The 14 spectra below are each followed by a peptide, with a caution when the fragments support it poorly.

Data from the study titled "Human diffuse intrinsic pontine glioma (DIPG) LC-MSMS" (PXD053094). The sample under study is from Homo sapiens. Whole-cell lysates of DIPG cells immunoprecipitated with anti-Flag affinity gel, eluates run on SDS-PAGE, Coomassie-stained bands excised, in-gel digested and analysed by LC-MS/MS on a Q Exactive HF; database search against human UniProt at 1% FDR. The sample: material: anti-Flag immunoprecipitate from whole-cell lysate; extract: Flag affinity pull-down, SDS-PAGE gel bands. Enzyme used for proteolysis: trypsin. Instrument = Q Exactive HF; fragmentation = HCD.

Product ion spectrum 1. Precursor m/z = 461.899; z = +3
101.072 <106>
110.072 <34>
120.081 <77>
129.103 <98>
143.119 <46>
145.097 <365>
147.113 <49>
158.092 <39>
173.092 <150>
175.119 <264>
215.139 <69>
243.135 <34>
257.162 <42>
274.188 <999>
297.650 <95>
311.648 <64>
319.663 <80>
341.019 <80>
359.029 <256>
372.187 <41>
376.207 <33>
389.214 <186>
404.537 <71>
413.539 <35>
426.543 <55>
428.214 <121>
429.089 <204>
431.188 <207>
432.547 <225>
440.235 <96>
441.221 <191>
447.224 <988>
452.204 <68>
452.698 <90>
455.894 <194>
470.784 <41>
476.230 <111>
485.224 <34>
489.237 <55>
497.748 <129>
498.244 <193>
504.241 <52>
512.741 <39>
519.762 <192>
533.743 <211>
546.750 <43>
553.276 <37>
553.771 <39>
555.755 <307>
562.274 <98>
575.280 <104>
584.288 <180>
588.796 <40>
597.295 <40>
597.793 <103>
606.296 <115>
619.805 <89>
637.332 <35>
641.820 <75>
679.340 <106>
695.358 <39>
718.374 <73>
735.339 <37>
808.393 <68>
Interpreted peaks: no assignments
Interpretation: unknown

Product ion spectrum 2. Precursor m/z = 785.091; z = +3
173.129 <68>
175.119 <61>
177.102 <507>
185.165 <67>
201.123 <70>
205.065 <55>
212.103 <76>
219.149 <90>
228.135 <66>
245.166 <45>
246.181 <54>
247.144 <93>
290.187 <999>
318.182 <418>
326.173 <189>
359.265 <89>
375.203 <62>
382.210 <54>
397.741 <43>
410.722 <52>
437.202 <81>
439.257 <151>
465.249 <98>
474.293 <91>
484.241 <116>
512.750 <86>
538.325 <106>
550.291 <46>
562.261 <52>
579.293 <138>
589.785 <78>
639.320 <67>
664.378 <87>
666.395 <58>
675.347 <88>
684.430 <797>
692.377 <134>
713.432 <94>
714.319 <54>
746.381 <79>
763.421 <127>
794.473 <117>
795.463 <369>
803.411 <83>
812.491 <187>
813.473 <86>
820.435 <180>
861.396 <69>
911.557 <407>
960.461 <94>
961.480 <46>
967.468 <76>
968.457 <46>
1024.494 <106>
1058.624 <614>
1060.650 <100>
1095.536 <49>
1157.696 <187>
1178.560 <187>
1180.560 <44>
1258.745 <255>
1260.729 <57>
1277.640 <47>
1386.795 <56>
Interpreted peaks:
| m/z | ion |
|---|---|
| 246.181 | y2 |
| 359.265 | y3 |
| 474.293 | y4 |
| 684.430 | y6 |
| 812.491 | y7 |
| 911.557 | y8 |
| 1058.624 | y9 |
| 1157.696 | y10 |
| 1258.745 | y11 |
| 1386.795 | y13 |
| 318.182 | b2 |
| 465.249 | b3 |
| 579.293 | b5 |
| 692.377 | b6 |
| 763.421 | b7 |
| 820.435 | b8 |
| 967.468 | b9 |
| 1024.494 | b10 |
| 1095.536 | b11 |
| 794.473 | y7-H2O |
| 795.463 | y7-NH3 |
| 397.741 | y7-H2O^2 |
| 1178.560 | b12-H2O |
| 1277.640 | b13-H2O |
| 177.102 | a1 |
| 290.187 | a2 |
| 664.378 | a6 |
| 173.129 | int TV-CO |
| 201.123 | int TV |
| 205.065 | int GM[Oxidation] |
| 219.149 | int VF-CO |
| 228.135 | int VQ |
| 247.144 | int VF |
| 326.173 | int PLD |
| 375.203 | int FVQ |
| 439.257 | int PLDL |
| 538.325 | int PLDLV |
Interpretation: [Carbamidomethyl]-FLFGGLAGM[Oxidation]GATVFVQPLDLVK (60%)

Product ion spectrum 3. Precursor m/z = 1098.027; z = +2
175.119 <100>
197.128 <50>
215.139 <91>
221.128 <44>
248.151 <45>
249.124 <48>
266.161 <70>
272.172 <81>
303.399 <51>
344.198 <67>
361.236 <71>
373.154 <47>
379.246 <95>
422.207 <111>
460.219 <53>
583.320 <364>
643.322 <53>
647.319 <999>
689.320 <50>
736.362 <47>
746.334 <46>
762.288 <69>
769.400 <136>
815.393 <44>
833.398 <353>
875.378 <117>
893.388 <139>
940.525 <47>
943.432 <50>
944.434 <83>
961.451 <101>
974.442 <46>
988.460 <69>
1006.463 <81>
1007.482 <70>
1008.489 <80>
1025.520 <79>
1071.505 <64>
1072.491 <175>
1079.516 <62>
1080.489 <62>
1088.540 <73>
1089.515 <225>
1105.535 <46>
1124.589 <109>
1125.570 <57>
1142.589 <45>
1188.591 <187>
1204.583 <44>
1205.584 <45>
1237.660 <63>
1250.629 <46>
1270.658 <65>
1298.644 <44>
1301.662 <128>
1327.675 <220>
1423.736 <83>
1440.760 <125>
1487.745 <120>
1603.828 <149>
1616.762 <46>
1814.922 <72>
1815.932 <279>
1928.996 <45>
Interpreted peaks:
| m/z | ion |
|---|---|
| 422.207 | y3 |
| 647.319 | y5 |
| 833.398 | y6 |
| 961.451 | y7 |
| 1089.515 | y8 |
| 1188.591 | y9 |
| 1301.662 | y10 |
| 1487.745 | y12 |
| 1616.762 | y13 |
| 215.139 | b2 |
| 893.388 | b8 |
| 1006.463 | b9 |
| 1105.535 | b10 |
| 583.320 | y5-CH4SO |
| 769.400 | y6-CH4SO |
| 944.434 | y7-NH3 |
| 1025.520 | y8-CH4SO |
| 1072.491 | y8-NH3 |
| 1124.589 | y9-CH4SO |
| 1423.736 | y12-CH4SO |
| 197.128 | b2-H2O |
| 344.198 | b3-H2O |
| 689.320 | b6-H2O |
| 746.334 | b7-H2O |
| 875.378 | b8-H2O |
| 988.460 | b9-H2O |
| 1088.540 | prec-H2O^2 |
| 221.128 | int TF-CO |
| 249.124 | int TF |
| 373.154 | int PQM[Oxidation] |
Interpretation: ITFTDEGELVQQWPQM[Oxidation]QK as its M+1 isotope (99%)
Chemical formula: C97H148N24O32S; Calculated mass: 2193.0412 Da; Share of listed intensity explained: 63%; Bonds covered: 10 of 17

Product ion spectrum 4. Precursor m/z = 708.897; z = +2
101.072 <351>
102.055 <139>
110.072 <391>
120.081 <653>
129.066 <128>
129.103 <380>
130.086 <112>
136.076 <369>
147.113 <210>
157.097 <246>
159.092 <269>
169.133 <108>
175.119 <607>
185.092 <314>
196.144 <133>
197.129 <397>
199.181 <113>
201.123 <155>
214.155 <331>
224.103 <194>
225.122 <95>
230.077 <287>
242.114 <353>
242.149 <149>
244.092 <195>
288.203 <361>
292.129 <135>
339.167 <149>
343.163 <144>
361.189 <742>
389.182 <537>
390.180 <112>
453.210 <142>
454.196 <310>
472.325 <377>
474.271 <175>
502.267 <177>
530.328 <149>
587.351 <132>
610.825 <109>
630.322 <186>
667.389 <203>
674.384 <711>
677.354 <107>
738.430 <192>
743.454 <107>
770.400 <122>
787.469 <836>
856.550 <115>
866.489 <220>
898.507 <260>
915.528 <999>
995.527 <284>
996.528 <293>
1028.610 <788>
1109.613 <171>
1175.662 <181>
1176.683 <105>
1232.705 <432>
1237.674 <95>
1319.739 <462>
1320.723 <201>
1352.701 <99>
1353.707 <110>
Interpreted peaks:
| m/z | ion |
|---|---|
| 175.119 | y1 |
| 288.203 | y2 |
| 472.325 | y4 |
| 587.351 | y5 |
| 674.384 | y6 |
| 787.469 | y7 |
| 915.528 | y8 |
| 1028.610 | y9 |
| 1232.705 | y11 |
| 1319.739 | y12 |
| 185.092 | b2 |
| 242.114 | b3 |
| 389.182 | b4 |
| 502.267 | b5 |
| 630.322 | b6 |
| 898.507 | y8-NH3 |
| 224.103 | b3-H2O |
| 157.097 | a2 |
| 361.189 | a4 |
| 474.271 | a5 |
| 201.123 | int IS |
| 214.155 | int LQ-CO |
| 242.149 | int LQ |
| 292.129 | int SGF |
| 101.072 | imm(Q) |
| 120.081 | imm(F) |
Interpretation: PSGFLQISDALIR (99%)
Chemical formula: C64H105N17O19; Calculated mass: 1415.7773 Da; Share of listed intensity explained: 60%; Bonds covered: 11 of 12

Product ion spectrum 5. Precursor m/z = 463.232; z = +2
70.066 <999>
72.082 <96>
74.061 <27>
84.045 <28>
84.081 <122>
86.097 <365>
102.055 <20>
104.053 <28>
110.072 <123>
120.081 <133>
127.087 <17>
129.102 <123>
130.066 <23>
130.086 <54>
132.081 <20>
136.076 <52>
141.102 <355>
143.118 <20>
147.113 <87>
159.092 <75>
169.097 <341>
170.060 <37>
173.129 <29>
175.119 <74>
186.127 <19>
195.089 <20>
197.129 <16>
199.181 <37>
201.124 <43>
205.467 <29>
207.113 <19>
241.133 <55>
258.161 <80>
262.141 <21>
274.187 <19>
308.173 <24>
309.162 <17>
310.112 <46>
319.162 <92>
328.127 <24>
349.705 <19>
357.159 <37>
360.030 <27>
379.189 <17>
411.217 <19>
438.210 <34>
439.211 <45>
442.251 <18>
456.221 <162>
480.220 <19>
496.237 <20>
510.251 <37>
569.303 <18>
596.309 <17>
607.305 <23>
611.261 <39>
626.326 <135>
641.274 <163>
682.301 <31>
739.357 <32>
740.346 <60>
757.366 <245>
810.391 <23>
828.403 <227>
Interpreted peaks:
| m/z | ion |
|---|---|
| 147.113 | y1 |
| 262.141 | y2 |
| 319.162 | y3 |
| 456.221 | y4 |
| 569.303 | y5 |
| 626.326 | y6 |
| 757.366 | y7 |
| 379.189 | y7^2 |
| 828.403 | y8 |
| 169.097 | b2 |
| 357.159 | b4 |
| 607.305 | b6 |
| 129.102 | y1-H2O |
| 130.086 | y1-NH3 |
| 438.210 | y4-H2O |
| 739.357 | y7-H2O |
| 740.346 | y7-NH3 |
| 810.391 | y8-H2O |
| 141.102 | a2 |
| 195.089 | int HG |
| 308.173 | int GIH |
| 439.211 | int MGIH |
| 70.066 | imm(P) |
| 84.081 | imm(K-NH3) |
| 86.097 | imm(L/I) |
| 104.053 | imm(M) |
| 110.072 | imm(H) |
Interpretation: PAMGIHGDK (99%)
Chemical formula: C39H64N12O12S; Calculated mass: 924.4487 Da; Share of listed intensity explained: 72%; Bonds covered: 8 of 8

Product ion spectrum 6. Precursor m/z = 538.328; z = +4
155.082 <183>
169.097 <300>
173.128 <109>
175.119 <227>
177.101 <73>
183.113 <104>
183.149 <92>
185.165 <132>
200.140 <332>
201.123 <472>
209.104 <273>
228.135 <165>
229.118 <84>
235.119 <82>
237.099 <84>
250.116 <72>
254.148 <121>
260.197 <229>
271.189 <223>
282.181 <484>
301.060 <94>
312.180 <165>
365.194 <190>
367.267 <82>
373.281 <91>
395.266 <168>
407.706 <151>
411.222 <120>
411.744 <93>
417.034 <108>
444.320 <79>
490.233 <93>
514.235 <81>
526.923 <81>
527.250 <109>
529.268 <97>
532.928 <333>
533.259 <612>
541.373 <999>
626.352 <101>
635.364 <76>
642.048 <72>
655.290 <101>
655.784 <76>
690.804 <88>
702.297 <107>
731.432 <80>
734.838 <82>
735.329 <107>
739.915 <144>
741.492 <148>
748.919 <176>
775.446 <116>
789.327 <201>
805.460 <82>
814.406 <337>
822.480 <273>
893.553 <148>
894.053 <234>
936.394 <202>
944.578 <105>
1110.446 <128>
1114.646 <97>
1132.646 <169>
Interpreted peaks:
| m/z | ion |
|---|---|
| 260.197 | y2 |
| 373.281 | y3 |
| 444.320 | y4 |
| 541.373 | y5 |
| 271.189 | y5^2 |
| 741.492 | y7 |
| 893.553 | y17^2 |
| 228.135 | b2 |
| 365.194 | b3 |
| 731.432 | b6 |
| 748.919 | b14^2 |
| 805.460 | b15^2 |
| 739.915 | b14-H2O^2 |
| 200.140 | a2 |
| 282.181 | int IPA |
| 395.266 | int IPAI |
| 894.053 | y17^2 isotope |
Interpretation: [Carbamidomethyl]-VAHPIRPKPPSATSIPAILK (35%)

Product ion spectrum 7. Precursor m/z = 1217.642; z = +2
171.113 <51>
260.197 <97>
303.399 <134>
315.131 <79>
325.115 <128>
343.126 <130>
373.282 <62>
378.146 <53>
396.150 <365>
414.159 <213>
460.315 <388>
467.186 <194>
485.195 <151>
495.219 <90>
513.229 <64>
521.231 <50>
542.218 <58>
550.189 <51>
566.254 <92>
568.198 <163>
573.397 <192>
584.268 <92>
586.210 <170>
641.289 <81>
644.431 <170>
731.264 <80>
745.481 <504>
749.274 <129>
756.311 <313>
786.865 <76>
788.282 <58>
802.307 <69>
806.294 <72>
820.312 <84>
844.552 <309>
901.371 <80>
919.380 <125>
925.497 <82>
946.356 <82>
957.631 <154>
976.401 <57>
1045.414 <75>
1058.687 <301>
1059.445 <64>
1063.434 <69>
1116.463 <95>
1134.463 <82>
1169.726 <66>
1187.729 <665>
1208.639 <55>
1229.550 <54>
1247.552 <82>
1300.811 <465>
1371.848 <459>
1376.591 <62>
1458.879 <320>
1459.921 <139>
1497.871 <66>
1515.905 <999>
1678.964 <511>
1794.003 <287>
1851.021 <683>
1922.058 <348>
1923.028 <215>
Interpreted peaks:
| m/z | ion |
|---|---|
| 260.197 | y2 |
| 373.282 | y3 |
| 460.315 | y4 |
| 573.397 | y5 |
| 644.431 | y6 |
| 745.481 | y7 |
| 844.552 | y8 |
| 957.631 | y9 |
| 1058.687 | y10 |
| 1187.729 | y11 |
| 1300.811 | y12 |
| 1371.848 | y13 |
| 1458.879 | y14 |
| 1515.905 | y15 |
| 1678.964 | y16 |
| 1794.003 | y17 |
| 1851.021 | y18 |
| 1922.058 | y19 |
| 171.113 | b2 |
| 513.229 | b6 |
| 584.268 | b7 |
| 641.289 | b8 |
| 756.311 | b9 |
| 919.380 | b10 |
| 976.401 | b11 |
| 1063.434 | b12 |
| 1134.463 | b13 |
| 1247.552 | b14 |
| 1376.591 | b15 |
| 1169.726 | y11-H2O |
| 1497.871 | y15-H2O |
| 495.219 | b6-H2O |
| 566.254 | b7-H2O |
| 901.371 | b10-H2O |
| 1045.414 | b12-H2O |
| 1116.463 | b13-H2O |
| 1229.550 | b14-H2O |
| 1208.639 | prec-H2O^2 |
| 343.126 | int SD[Dehydrated]AS |
Interpretation: AVSD[Dehydrated]ASAGDYGSAIETLVTAISLIK (50%) or AVS[Dehydrated]DASAGDYGSAIETLVTAISLIK (20%) or AVSDAS[Dehydrated]AGDYGSAIETLVTAISLIK (20%)
Localization is not certain.

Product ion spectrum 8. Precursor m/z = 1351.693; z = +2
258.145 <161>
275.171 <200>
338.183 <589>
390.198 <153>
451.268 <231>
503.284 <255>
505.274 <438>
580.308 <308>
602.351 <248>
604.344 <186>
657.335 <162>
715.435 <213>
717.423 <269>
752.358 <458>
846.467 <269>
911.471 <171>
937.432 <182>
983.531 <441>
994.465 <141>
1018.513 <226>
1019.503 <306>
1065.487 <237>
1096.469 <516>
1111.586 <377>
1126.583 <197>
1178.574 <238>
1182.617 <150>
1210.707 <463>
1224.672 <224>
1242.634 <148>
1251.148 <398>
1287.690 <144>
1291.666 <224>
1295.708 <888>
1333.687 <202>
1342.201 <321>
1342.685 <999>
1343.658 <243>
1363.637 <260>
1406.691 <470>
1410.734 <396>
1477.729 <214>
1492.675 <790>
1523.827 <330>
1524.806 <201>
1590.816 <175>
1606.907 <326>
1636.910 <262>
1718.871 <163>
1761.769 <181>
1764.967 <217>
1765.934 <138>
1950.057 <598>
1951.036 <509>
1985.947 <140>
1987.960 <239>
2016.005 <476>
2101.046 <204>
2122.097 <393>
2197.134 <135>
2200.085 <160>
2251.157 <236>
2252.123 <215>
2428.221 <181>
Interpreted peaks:
| m/z | ion |
|---|---|
| 505.274 | y4 |
| 604.344 | y5 |
| 717.423 | y6 |
| 846.467 | y7 |
| 983.531 | y8 |
| 1111.586 | y9 |
| 1224.672 | y10 |
| 1295.708 | y11 |
| 1410.734 | y12 |
| 1523.827 | y13 |
| 1636.910 | y14 |
| 1764.967 | y15 |
| 1950.057 | y17 |
| 2122.097 | y19 |
| 2251.157 | y20 |
| 1182.617 | y21^2 |
| 1251.148 | y22^2 |
| 338.183 | b3 |
| 451.268 | b4 |
| 580.308 | b5 |
| 752.358 | b7 |
| 937.432 | b9 |
| 1065.487 | b10 |
| 1178.574 | b11 |
| 1291.666 | b12 |
| 1406.691 | b13 |
| 1477.729 | b14 |
| 1590.816 | b15 |
| 1718.871 | b16 |
| 2197.134 | b20 |
| 1242.634 | y22-NH3^2 |
| 1342.201 | prec-H2O^2 |
| 1342.685 | prec-NH3^2 |
Interpretation: SIHLEGDGQQLLDALQHELVTTQR as its M+1 isotope (90%)
Chemical formula: C115H189N35O40; Calculated mass: 2700.3831 Da; Share of listed intensity explained: 58%; Bonds covered: 17 of 23

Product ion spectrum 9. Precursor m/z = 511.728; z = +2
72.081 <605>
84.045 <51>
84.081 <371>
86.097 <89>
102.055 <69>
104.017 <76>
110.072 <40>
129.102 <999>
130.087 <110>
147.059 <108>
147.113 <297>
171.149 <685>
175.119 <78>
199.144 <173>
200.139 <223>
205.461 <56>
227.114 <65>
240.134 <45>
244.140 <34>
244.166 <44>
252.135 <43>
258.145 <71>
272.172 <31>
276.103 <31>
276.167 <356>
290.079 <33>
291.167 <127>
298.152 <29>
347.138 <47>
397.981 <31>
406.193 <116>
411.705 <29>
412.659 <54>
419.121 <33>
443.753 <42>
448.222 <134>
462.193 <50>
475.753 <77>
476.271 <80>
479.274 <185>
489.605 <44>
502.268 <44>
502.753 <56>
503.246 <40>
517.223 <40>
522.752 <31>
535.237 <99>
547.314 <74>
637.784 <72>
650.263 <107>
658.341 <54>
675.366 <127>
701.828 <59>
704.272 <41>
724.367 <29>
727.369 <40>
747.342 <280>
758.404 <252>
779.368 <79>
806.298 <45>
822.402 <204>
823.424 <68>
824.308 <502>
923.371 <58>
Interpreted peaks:
| m/z | ion |
|---|---|
| 147.113 | y1 |
| 291.167 | y3 |
| 406.193 | y4 |
| 535.237 | y5 |
| 650.263 | y6 |
| 824.308 | y7 |
| 412.659 | y7^2 |
| 923.371 | y8 |
| 462.193 | y8^2 |
| 199.144 | b2 |
| 129.102 | y1-H2O |
| 130.087 | y1-NH3 |
| 517.223 | y5-H2O |
| 806.298 | y7-H2O |
| 171.149 | a2 |
| 419.121 | int C[Propionamide]DE |
| 72.081 | imm(V) |
| 84.045 | imm(E-H2O) |
| 84.081 | imm(K-NH3) |
| 102.055 | imm(E) |
Interpretation: VVC[Propionamide]DEN[Deamidated]GSK (99%)
Chemical formula: C40H67N11O18S; Calculated mass: 1021.4386 Da; Share of listed intensity explained: 56%; Bonds covered: 7 of 8

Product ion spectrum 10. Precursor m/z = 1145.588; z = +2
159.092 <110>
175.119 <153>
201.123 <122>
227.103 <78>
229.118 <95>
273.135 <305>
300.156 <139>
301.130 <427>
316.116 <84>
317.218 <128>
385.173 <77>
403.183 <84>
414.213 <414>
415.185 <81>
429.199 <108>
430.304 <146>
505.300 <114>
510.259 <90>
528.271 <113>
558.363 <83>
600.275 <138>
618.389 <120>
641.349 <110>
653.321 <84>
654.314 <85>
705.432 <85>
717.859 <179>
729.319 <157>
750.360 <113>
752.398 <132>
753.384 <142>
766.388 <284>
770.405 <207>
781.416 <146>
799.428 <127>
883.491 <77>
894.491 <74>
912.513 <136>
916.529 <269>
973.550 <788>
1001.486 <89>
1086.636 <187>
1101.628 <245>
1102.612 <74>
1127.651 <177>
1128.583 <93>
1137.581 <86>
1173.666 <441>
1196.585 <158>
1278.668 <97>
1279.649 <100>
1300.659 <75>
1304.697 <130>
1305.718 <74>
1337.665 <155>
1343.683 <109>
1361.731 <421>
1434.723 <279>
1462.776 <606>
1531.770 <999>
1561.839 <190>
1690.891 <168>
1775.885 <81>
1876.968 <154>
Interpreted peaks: no assignments
Interpretation: not identified

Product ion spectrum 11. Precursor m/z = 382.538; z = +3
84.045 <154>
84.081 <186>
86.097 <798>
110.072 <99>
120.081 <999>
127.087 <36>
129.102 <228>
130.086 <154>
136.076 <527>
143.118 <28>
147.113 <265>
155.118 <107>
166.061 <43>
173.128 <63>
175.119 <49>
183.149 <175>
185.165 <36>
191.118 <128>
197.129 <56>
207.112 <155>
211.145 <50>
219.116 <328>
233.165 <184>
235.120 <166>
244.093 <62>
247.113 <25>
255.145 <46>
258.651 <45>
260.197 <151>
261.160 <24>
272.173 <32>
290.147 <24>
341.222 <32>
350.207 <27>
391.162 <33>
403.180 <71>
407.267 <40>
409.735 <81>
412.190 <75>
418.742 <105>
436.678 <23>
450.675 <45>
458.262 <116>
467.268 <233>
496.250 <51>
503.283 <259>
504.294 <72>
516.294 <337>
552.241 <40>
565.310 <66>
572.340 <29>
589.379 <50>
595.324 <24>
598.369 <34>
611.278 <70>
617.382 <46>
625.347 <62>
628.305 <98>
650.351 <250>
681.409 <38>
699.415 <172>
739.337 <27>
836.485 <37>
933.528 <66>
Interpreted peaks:
| m/z | ion |
|---|---|
| 147.113 | y1 |
| 260.197 | y2 |
| 407.267 | y3 |
| 650.351 | y5 |
| 191.118 | b3^2 |
| 496.250 | b4 |
| 611.278 | b5 |
| 739.337 | b6 |
| 129.102 | y1-H2O |
| 130.086 | y1-NH3 |
| 207.112 | b2-H2O |
| 84.045 | a1 |
| 197.129 | a2 |
| 233.165 | int FL-CO |
| 244.093 | int DQ |
| 261.160 | int FL |
| 391.162 | int DQF |
| 84.081 | imm(K-NH3) |
| 86.097 | imm(L/I) |
| 120.081 | imm(F) |
Interpretation: [Glu->pyro-Glu]-ELRDDQFLK (55%)

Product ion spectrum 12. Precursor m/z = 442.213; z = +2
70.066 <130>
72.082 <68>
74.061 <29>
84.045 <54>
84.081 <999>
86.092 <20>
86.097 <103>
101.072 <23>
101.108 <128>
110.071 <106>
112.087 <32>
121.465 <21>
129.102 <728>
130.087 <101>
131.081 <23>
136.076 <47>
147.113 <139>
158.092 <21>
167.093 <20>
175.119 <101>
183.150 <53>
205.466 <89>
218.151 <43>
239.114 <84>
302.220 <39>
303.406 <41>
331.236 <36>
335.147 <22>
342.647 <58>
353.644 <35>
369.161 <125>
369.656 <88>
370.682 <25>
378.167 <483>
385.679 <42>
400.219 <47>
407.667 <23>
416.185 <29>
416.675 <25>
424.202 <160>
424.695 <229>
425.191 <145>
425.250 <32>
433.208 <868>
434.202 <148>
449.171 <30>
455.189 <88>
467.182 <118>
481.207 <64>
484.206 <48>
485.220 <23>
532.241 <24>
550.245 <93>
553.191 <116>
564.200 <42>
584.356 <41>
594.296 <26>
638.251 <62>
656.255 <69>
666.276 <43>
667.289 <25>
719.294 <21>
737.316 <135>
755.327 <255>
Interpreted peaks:
| m/z | ion |
|---|---|
| 147.113 | y1 |
| 218.151 | y2 |
| 331.236 | y3 |
| 484.206 | y4 |
| 656.255 | y6 |
| 755.327 | y7 |
| 378.167 | y7^2 |
| 400.219 | b4 |
| 553.191 | b5 |
| 666.276 | b6 |
| 737.316 | b7 |
| 369.161 | b7^2 |
| 129.102 | y1-H2O |
| 130.087 | y1-NH3 |
| 467.182 | y4-NH3 |
| 638.251 | y6-H2O |
| 369.656 | y7-NH3^2 |
| 719.294 | b7-H2O |
| 101.108 | a1 |
| 433.208 | prec-H2O^2 |
| 72.082 | imm(V) |
| 84.081 | imm(K-NH3) |
| 86.097 | imm(L/I) |
Interpretation: KVGDDIAK with a calcium ion in place of two protons (+37.947 Da) (unlocalised) (90%)

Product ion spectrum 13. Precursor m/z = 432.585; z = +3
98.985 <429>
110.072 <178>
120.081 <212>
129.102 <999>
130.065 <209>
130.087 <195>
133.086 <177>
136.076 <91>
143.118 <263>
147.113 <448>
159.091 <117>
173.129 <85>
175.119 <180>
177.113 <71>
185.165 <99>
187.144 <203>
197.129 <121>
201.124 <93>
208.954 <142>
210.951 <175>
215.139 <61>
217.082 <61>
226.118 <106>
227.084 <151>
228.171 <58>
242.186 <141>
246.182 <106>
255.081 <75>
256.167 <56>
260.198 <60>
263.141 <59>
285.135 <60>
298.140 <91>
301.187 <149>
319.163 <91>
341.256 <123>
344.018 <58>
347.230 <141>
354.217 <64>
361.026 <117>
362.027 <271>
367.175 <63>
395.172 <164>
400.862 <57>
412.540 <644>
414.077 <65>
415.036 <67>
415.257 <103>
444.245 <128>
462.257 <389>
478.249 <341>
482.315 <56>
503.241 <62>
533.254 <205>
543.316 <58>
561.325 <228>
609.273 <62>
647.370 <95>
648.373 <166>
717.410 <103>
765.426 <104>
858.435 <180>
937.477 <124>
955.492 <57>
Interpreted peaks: no assignments
Interpretation: unidentified

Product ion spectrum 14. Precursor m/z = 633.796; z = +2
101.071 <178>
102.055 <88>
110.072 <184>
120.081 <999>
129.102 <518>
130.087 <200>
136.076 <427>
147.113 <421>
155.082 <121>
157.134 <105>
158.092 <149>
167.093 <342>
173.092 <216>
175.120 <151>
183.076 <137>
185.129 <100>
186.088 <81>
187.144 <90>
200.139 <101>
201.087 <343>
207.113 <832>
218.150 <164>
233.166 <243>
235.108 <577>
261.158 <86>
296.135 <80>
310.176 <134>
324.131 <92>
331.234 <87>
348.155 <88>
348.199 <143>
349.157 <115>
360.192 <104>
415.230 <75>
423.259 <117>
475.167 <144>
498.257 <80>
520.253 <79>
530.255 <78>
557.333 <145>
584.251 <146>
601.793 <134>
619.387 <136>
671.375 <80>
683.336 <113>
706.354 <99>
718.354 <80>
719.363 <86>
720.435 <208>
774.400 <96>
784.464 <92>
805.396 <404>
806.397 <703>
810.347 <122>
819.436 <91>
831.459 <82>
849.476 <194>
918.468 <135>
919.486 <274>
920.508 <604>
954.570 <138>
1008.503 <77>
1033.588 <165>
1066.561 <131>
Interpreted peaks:
| m/z | ion |
|---|---|
| 147.113 | y1 |
| 310.176 | y2 |
| 683.336 | y5 |
| 324.131 | b2 |
| 584.251 | b4 |
| 810.347 | b6 |
| 129.102 | y1-H2O |
| 130.087 | y1-NH3 |
| 1008.503 | y8-CH4SO |
| 520.253 | b4-CH4SO |
| 167.093 | a1 |
| 296.135 | a2 |
| 601.793 | prec-CH4SO^2 |
| 102.055 | imm(E) |
| 110.072 | imm(H) |
| 120.081 | imm(F) |
| 136.076 | imm(Y) |
Interpretation: [Carbamidomethyl]-HEM[Oxidation]LPEFYK (65%)